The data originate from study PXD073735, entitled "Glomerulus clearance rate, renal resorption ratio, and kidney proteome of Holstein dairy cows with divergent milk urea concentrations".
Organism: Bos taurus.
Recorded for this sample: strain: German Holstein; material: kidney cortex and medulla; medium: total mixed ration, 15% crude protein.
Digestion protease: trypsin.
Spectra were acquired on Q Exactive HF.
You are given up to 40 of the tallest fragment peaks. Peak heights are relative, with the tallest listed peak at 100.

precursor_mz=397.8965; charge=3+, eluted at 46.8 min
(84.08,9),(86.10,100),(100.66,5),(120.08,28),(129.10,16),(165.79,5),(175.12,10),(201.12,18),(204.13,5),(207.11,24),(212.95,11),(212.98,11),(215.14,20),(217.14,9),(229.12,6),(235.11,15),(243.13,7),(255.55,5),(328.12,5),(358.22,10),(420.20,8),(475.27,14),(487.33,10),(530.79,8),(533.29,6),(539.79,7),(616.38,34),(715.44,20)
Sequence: IESFVEALKR, 0.99
Molecular formula: C54H90N14O16
Mass error: +1.5 ppm
Intensity explained: 80%
Bonds covered: 6 of 9
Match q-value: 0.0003
Protein: Translation initiation factor eIF2B subunit beta (EIF2B2, Q5E9B4)
Residues: 15-24
Taxon: Bos taurus
Observed mass: 1190.668 Da
Stretches of unproven order: S3-F4, A7-K9
Peak assignments: 84.08: immonium K-NH3, 86.10: immonium L/I, 120.08: immonium F, 175.12: y1, 201.12: int VE-CO, 207.11: int SF-CO, 215.14: a2, 229.12: int VE, 235.11: int SF, 243.13: b2, 358.22: y6^2, 475.27: y8^2, 487.33: y4, 530.79: y9-H2O^2, 539.79: y9^2, 616.38: y5, 715.44: y6